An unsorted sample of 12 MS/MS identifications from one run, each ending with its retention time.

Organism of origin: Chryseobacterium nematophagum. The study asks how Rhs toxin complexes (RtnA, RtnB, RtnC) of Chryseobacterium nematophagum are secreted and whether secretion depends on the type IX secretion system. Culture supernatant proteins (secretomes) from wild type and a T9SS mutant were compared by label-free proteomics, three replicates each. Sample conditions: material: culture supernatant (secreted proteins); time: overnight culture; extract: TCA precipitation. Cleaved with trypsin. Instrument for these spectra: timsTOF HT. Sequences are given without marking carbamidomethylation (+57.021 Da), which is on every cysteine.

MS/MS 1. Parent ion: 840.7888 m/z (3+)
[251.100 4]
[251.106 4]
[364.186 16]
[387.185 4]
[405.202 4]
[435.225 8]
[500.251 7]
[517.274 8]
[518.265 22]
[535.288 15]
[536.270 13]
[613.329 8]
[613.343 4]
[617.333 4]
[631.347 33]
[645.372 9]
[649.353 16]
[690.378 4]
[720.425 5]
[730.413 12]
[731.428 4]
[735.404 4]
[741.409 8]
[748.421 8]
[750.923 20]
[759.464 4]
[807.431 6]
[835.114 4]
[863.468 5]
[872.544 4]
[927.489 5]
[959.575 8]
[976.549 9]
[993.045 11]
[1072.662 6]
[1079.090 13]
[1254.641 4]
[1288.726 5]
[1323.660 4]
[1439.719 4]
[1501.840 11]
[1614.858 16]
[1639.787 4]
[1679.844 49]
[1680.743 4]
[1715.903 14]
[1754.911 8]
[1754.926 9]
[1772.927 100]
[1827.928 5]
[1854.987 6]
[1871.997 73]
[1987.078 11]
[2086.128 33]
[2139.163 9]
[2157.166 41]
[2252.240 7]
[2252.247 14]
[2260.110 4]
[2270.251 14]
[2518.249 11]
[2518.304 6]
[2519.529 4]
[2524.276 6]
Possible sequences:
* SYIATLVGTDPNTDISLLKIEEK, almost certain
Ion assignments: 251.100 b_2, 364.186 b_3, 387.185 y_3-H2O, 405.202 y_3, 435.225 b_4, 518.265 b_5-H2O, 536.270 b_5, 631.347 b_6-H2O, 649.353 b_6, 720.425 a_7, 730.413 b_7-H2O, 741.409 y_13-H2O²⁺, 748.421 b_7, 759.464 y_6, 835.114 precursor-NH3³⁺, 872.544 y_7, 927.489 y_17-H2O²⁺, 959.575 y_8, 993.045 y_18²⁺, 1072.662 y_9, 1079.090 y_20²⁺, 1288.726 y_11, 1614.858 y_14, 1715.903 y_15, 1754.911 y_16-H2O, 1772.927 y_16, 1854.987 y_17-NH3, 1871.997 y_17, 2086.128 y_19, 2139.163 y_20-H2O, 2157.166 y_20, 2252.240 y_21-H2O, 2270.251 y_21
tR = 53.9 min

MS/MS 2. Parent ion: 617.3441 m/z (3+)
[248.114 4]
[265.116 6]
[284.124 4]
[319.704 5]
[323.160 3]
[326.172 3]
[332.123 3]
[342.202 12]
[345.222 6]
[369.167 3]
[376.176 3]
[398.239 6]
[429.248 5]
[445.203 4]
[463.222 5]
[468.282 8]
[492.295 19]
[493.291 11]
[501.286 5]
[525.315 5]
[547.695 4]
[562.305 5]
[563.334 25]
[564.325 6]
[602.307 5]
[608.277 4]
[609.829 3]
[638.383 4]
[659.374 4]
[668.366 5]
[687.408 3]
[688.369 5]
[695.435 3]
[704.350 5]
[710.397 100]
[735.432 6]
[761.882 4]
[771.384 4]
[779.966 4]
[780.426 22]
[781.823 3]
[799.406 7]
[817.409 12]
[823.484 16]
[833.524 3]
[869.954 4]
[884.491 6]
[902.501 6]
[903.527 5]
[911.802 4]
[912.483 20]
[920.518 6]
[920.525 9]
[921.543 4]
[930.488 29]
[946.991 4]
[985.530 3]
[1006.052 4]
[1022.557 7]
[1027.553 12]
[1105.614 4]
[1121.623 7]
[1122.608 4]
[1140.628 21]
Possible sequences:
* EYGLKPELPLFAFIGR, almost certain
Ion assignments: 265.116 a_2, 332.123 b_3-H2O, 345.222 y_3, 429.248 int. PLFA, 445.203 b_4-H2O, 463.222 b_4, 468.282 int. LKPE, 492.295 y_4, 562.305 b_10-NH3²⁺, 563.334 y_5, 688.369 b_6, 710.397 y_6, 799.406 b_7-H2O, 817.409 b_7, 823.484 y_7, 902.501 a_8, 912.483 b_8-H2O, 920.525 y_8, 930.488 b_8, 1027.553 b_9, 1122.608 b_10-H2O, 1140.628 b_10
tR = 63.4 min

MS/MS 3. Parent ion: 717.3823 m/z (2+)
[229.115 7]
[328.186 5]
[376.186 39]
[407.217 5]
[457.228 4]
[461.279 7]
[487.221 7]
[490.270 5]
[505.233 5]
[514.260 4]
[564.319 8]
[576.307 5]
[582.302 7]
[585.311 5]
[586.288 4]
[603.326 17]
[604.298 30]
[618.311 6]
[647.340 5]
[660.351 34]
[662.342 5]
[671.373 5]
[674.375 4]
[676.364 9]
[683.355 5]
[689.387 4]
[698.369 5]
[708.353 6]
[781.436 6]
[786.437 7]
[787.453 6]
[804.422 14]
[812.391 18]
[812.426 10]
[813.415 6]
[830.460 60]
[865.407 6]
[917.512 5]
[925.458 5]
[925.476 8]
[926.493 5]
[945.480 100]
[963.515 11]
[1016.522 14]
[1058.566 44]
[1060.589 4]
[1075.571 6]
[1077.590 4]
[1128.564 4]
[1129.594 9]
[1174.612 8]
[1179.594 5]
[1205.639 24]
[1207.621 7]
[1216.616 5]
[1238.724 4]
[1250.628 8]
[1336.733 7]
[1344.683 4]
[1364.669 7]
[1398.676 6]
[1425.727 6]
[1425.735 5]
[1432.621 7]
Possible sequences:
* VEFIDIGGPSMLR, almost certain
Ion assignments: 229.115 b_2, 376.186 b_3, 407.217 y_8-NH3²⁺, 505.233 int. EFID, 576.307 a_5, 585.311 y_5-H2O, 586.288 b_5-H2O, 603.326 y_5, 604.298 b_5, 660.351 y_6, 813.415 b_8-H2O, 830.460 y_8, 945.480 y_9, 1058.566 y_10, 1205.639 y_11
tR = 51.6 min

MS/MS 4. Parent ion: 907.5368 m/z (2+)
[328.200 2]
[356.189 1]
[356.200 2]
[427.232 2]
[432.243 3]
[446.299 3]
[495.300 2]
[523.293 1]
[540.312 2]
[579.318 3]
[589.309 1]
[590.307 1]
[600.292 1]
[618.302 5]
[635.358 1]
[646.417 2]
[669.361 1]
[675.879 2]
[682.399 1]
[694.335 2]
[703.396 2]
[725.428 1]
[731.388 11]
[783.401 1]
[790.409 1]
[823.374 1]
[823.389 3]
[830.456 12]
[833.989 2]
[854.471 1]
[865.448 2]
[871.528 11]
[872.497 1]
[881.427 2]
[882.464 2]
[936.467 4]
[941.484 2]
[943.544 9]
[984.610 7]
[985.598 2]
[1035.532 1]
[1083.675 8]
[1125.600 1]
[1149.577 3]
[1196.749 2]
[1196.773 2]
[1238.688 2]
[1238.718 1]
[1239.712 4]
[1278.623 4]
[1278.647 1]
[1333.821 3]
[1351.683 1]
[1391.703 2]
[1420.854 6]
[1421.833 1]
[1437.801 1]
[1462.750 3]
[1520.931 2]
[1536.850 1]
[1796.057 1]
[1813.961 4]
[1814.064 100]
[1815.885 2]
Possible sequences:
* FFVSHLVLPQTVSVLK, almost certain
Ion assignments: 446.299 y_4, 590.307 a_5, 600.292 b_5-H2O, 618.302 b_5, 635.358 b_11²⁺, 646.417 y_6, 675.879 b_12-H2O²⁺, 703.396 a_6, 731.388 b_6, 830.456 b_7, 833.989 y_15²⁺, 871.528 y_8, 943.544 b_8, 984.610 y_9, 1083.675 y_10, 1196.773 y_11, 1333.821 y_12, 1420.854 y_13, 1437.801 b_13-H2O, 1536.850 b_14-H2O, 1814.064 precursor
tR = 53.5 min

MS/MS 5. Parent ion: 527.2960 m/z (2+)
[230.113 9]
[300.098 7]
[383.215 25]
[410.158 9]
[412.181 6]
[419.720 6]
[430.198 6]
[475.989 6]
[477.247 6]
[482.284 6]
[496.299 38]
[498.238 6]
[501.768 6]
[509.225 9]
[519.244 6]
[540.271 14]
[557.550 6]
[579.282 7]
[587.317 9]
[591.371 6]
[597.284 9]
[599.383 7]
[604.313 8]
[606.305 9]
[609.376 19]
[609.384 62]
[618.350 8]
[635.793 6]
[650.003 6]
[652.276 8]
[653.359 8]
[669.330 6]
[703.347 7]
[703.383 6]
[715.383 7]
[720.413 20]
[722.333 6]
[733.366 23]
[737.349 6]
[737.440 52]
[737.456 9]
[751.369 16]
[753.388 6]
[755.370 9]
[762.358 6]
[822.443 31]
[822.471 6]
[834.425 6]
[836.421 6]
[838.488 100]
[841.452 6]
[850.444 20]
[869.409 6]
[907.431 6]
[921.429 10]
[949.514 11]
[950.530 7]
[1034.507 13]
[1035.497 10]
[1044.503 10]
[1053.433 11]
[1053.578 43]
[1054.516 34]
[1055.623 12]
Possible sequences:
* SQTQIIAHR, almost certain
Ion assignments: 383.215 y_3, 496.299 y_4, 609.384 y_5, 653.359 b_6-H2O, 720.413 y_6-NH3, 737.440 y_6, 838.488 y_7, 949.514 y_8-NH3, 1053.578 precursor
tR = 18.9 min

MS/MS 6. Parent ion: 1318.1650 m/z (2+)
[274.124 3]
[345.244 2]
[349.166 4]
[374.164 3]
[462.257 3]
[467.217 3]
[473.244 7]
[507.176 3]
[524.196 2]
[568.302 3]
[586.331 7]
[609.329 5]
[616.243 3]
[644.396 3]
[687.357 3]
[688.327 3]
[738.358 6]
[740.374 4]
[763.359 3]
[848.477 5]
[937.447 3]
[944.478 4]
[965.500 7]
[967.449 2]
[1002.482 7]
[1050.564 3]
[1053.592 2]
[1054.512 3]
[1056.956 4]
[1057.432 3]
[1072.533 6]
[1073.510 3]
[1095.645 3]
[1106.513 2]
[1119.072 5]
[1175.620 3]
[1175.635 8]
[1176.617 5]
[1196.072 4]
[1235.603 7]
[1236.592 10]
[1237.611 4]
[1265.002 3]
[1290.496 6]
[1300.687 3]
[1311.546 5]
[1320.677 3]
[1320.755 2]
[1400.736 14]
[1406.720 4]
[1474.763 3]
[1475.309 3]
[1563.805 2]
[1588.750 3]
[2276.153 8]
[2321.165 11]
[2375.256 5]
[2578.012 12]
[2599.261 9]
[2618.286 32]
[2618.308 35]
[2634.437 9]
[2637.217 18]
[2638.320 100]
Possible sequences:
* EMVILTQEQYPQPINIEFLSDK, almost certain
Ion assignments: 349.166 y_3, 462.257 y_4, 473.244 b_4, 586.331 b_5, 609.329 y_5, 738.358 y_6, 944.478 b_8, 965.500 y_8, 1054.512 b_9-H2O, 1072.533 b_9, 1175.635 y_10, 1235.603 b_10, 1400.736 y_12, 1563.805 y_13, 2276.153 y_19, 2375.256 y_20
tR = 59.6 min

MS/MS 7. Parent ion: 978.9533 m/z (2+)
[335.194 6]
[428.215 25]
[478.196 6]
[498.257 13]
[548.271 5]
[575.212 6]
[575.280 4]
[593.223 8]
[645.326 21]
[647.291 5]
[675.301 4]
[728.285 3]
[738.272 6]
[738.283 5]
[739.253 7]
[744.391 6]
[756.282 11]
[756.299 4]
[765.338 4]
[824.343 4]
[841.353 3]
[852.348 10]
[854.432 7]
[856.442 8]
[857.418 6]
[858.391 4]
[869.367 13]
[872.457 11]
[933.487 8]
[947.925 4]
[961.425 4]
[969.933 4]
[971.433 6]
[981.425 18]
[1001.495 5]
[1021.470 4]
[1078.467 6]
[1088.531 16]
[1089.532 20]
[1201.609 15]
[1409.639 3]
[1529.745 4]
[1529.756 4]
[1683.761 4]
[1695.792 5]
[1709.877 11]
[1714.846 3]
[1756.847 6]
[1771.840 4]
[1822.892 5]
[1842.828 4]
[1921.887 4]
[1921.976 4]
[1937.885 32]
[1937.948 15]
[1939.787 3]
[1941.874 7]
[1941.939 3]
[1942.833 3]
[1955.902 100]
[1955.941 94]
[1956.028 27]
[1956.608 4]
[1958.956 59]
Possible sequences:
* FNTDDYISEQVFYTSK, almost certain
Ion assignments: 335.194 y_3, 478.196 b_4, 498.257 y_4, 575.212 b_5-H2O, 593.223 b_5, 645.326 y_5, 738.272 b_6-H2O, 739.253 b_6-NH3, 744.391 y_6, 756.282 b_6, 852.348 b_7-NH3, 854.432 y_7-H2O, 869.367 b_7, 872.457 y_7, 969.933 precursor-H2O²⁺, 1001.495 y_8, 1088.531 y_9, 1089.532 y_9 isotope, 1201.609 y_10, 1695.792 y_14
tR = 45.2 min

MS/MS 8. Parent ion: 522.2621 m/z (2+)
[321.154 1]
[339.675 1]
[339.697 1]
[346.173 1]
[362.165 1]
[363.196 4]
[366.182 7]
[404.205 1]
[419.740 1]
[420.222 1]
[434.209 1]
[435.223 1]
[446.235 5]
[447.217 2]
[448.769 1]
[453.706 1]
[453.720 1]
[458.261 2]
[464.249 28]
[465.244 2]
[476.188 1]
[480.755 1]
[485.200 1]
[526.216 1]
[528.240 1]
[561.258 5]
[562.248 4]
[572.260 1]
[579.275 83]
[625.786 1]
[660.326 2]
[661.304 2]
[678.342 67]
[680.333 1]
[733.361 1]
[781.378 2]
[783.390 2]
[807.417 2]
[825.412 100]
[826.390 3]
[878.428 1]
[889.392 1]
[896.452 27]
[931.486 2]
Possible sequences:
* FAFVDTTSR, almost certain
Ion assignments: 339.675 y_6²⁺, 346.173 y_3-NH3, 363.196 y_3, 366.182 b_3, 404.205 y_7-H2O²⁺, 446.235 y_4-H2O, 447.217 y_4-NH3, 464.249 y_4, 465.244 b_4, 561.258 y_5-H2O, 562.248 y_5-NH3, 579.275 y_5, 660.326 y_6-H2O, 678.342 y_6, 825.412 y_7, 878.428 y_8-H2O, 896.452 y_8
tR = 34.0 min

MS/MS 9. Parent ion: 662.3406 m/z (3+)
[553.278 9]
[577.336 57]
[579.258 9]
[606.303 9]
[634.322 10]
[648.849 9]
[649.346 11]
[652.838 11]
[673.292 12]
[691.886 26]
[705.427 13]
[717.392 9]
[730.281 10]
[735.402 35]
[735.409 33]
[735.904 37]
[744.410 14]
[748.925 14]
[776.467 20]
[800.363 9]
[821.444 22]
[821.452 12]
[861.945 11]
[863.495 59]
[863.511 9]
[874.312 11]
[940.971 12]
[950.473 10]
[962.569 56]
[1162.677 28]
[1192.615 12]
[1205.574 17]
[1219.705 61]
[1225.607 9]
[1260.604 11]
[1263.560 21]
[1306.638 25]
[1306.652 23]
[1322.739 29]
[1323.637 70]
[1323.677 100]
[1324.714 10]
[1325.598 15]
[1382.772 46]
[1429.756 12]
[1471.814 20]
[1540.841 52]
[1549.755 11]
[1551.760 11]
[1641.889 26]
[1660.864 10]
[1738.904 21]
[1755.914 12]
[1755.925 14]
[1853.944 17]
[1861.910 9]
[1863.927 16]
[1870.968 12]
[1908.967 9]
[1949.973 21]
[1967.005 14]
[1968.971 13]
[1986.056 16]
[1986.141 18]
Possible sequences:
* NDNTASYGSIVSAKPIGYK, almost certain
Ion assignments: 577.336 y_5, 691.886 y_13²⁺, 705.427 y_6, 735.402 y_14²⁺, 735.904 y_14²⁺ isotope, 776.467 y_7, 821.444 y_16²⁺, 863.495 y_8, 962.569 y_9, 1162.677 y_11, 1219.705 y_12, 1263.560 b_13-NH3, 1382.772 y_13, 1540.841 y_15, 1641.889 y_16, 1738.904 y_17-NH3, 1755.925 y_17, 1853.944 y_18-NH3, 1870.968 y_18
tR = 33.5 min

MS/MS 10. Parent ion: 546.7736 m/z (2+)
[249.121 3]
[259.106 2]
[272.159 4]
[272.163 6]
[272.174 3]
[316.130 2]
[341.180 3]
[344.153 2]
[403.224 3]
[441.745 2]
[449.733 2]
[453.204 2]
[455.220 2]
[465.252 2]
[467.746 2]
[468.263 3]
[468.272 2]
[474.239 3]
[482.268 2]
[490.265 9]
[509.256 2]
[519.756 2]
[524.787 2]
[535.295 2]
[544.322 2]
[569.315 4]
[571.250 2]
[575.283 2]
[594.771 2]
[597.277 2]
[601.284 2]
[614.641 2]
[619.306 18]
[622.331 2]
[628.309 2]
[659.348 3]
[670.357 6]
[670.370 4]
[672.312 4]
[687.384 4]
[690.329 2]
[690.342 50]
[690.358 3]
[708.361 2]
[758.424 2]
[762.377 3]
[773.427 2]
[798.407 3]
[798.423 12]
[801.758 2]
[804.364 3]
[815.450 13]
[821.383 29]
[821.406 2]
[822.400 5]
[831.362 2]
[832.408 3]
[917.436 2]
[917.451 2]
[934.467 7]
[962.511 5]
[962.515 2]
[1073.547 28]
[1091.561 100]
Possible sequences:
* SALMAESQQK, almost certain
Ion assignments: 272.159 b_3, 474.239 b_5, 490.265 y_4, 619.306 y_5, 690.342 y_6, 804.364 y_7-NH3, 821.383 y_7, 917.436 y_8-NH3, 934.467 y_8
tR = 20.5 min

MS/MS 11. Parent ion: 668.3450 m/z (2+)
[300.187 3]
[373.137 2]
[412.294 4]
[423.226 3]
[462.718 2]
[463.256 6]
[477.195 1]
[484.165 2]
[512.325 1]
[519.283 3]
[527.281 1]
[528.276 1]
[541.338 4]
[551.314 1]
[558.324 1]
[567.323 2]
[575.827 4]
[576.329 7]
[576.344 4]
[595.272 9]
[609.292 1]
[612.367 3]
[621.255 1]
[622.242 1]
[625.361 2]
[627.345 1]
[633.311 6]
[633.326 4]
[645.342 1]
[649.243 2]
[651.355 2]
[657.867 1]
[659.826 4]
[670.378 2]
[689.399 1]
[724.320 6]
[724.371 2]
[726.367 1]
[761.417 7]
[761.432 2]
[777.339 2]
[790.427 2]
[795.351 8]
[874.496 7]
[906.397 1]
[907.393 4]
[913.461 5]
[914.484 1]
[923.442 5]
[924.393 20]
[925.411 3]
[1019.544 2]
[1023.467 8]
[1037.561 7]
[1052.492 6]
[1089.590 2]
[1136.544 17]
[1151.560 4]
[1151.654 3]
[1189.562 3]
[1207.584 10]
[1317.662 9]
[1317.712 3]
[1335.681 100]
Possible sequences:
* KALVEAEGDFEK, almost certain
Ion assignments: 373.137 int. AEGD, 412.294 b_4, 423.226 y_3, 541.338 b_5, 595.272 y_5, 612.367 b_6, 659.826 precursor-NH3²⁺, 724.320 y_6, 777.339 y_7-H2O, 795.351 y_7, 906.397 y_8-H2O, 913.461 b_9, 924.393 y_8, 1023.467 y_9, 1136.544 y_10, 1189.562 b_11, 1207.584 y_11, 1335.681 precursor
Probable second peptide in the scan: SVIYIKGNVDTK (2+, m/z 668.88): 463.256 b_4, 761.417 y_7, 874.496 y_8, 1037.561 y_9, 1089.590 b_10
tR = 26.7 min

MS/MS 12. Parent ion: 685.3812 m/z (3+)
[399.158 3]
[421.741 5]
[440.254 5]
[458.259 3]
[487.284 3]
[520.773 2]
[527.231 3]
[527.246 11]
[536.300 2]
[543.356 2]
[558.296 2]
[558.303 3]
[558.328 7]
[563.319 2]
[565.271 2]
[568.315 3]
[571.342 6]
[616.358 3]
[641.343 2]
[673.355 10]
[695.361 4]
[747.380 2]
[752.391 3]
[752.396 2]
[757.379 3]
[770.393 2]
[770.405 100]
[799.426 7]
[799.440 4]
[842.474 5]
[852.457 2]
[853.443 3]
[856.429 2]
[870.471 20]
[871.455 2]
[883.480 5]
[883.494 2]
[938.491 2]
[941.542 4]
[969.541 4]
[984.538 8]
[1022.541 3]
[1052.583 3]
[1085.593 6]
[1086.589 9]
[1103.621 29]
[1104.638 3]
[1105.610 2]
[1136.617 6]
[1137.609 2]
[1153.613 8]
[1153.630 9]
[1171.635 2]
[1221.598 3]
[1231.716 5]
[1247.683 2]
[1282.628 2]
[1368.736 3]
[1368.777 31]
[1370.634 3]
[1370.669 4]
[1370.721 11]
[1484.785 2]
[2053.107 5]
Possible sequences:
* TDKLIGGNAVTTIPDADKPK, almost certain
Ion assignments: 440.254 b_4-H2O, 458.259 b_4, 487.284 y_4, 527.246 int. PDADK, 558.328 y_5, 571.342 b_5, 673.355 y_6, 752.391 y_7-H2O, 770.405 y_7, 799.426 b_8, 842.474 a_9, 852.457 b_9-H2O, 853.443 b_9-NH3, 870.471 b_9, 883.494 y_8, 941.542 a_10, 969.541 b_10, 984.538 y_9, 1052.583 b_11-H2O, 1085.593 y_10, 1153.630 b_12-H2O, 1171.635 b_12
tR = 30.8 min